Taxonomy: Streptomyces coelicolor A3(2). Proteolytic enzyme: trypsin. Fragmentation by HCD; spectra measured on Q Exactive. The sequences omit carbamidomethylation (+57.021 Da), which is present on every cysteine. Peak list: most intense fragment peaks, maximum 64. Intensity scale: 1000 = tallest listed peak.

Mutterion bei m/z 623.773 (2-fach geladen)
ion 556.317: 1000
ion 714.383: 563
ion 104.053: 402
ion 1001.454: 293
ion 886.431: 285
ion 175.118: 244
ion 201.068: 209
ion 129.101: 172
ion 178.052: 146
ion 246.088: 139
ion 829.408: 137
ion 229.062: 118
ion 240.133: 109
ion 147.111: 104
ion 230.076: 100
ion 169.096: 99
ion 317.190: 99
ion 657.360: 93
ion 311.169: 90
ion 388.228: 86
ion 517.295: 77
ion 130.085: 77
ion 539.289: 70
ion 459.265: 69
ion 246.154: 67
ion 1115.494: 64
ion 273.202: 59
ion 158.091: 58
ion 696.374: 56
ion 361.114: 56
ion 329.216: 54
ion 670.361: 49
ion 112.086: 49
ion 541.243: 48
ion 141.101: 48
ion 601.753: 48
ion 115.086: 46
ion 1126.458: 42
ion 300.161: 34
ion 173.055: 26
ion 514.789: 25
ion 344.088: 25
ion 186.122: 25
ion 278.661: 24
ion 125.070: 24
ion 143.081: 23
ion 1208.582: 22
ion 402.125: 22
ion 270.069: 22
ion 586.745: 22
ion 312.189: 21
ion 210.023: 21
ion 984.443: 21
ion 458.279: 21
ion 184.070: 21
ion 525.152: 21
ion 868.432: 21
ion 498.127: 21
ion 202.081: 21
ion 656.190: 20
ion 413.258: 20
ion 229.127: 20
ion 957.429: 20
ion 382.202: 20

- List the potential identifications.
  MNDGDGTPAAAAR
Confidence in the match: 99%

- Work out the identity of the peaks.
  104.053 M immonium, 112.086 R-NH3 immonium, 115.086 internal-AA-CO, 141.101 internal-PA-CO, 143.081 internal-AA, 158.091 y1-NH3, 169.096 internal-PA, 173.055 internal-DG, 175.118 y1, 202.081 internal-ND-CO, 229.062 b2-NH3, 229.127 y2-NH3, 230.076 internal-ND, 240.133 internal-PAA, 246.088 b2, 246.154 y2, 278.661 y6²⁺, 300.161 y3-NH3, 311.169 internal-PAAA, 317.190 y3, 344.088 b3-NH3, 361.114 b3, 382.202 internal-PAAAA, 388.228 y4, 402.125 internal-NDGD, 459.265 y5, 539.289 y6-NH3, 556.317 y6, 657.360 y7, 696.374 y8-H2O, 714.383 y8, 829.408 y9, 886.431 y10, 1001.454 y11, 1115.494 y12

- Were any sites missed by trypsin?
  There are none.

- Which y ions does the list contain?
  y1, y2, y3, y4, y5, y6, y7, y8, y9, y10, y11 and y12.

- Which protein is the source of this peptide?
  Glycosyl transferase (SCO1423, Q9RKY2), residues 1 to 13.

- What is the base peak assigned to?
  m/z 556.317 is identified as y6, representing the last 6 residues (PAAAAR), charge 1+.